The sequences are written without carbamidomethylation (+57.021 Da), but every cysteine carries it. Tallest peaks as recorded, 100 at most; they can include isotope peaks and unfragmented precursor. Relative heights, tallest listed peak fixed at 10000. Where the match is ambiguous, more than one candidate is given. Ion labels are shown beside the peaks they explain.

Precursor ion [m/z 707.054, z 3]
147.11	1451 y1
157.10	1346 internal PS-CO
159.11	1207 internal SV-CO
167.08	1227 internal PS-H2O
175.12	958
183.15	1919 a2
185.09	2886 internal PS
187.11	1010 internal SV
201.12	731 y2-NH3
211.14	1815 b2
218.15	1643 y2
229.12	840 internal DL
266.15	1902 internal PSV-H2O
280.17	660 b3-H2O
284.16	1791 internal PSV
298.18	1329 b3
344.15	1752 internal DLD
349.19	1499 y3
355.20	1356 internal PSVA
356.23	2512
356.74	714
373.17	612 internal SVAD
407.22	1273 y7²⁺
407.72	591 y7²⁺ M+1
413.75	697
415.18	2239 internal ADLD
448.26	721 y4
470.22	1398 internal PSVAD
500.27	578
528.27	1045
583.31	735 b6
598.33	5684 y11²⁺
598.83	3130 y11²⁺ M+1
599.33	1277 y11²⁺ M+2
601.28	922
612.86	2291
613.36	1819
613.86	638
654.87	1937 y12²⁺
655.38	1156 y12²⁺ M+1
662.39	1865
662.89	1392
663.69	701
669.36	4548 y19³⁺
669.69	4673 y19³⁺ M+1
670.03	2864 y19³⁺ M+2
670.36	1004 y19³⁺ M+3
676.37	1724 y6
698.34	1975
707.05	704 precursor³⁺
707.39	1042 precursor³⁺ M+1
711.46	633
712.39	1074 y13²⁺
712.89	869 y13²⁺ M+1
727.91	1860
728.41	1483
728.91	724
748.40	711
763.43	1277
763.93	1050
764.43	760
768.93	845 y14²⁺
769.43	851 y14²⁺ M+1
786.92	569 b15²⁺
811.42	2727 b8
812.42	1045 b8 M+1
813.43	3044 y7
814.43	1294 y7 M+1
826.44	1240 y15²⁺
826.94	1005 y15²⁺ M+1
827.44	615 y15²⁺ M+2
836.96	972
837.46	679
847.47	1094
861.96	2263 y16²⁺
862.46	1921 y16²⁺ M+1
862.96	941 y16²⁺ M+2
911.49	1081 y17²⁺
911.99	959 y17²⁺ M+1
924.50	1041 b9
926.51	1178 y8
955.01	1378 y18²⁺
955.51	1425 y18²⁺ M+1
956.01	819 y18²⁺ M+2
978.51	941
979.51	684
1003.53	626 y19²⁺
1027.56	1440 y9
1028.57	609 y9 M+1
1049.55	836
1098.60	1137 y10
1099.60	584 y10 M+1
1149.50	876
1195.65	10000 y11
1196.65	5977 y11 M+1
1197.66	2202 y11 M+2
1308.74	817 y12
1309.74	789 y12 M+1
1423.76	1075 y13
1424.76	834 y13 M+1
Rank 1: IPSVADLDLPATLHEVVMAK (99%)
Modifications: none | Molecular formula: C95H159N23O29S | Share of listed intensity explained: 78% | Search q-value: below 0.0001 | From protein: PilT/PilU family type 4a pilus ATPase (pilU, Q0K743) | Protein positions: 111-130 | Protein's organism: Cupriavidus necator | Precursor neutral mass: 2118.140 Da

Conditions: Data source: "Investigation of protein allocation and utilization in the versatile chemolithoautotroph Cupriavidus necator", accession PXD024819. The sample derives from Cupriavidus necator H16. Sample conditions: strain: H16 (DSM 428); genome: GCA_000009285.2; material: whole cells; setting: chemostat steady state; medium: minimal medium, ammonium limitation (fructose carbon source); dilution rate: 0.20 per hour. The peptides come from proteins digested with trypsin. Instrument and fragmentation method: Q Exactive HF, HCD.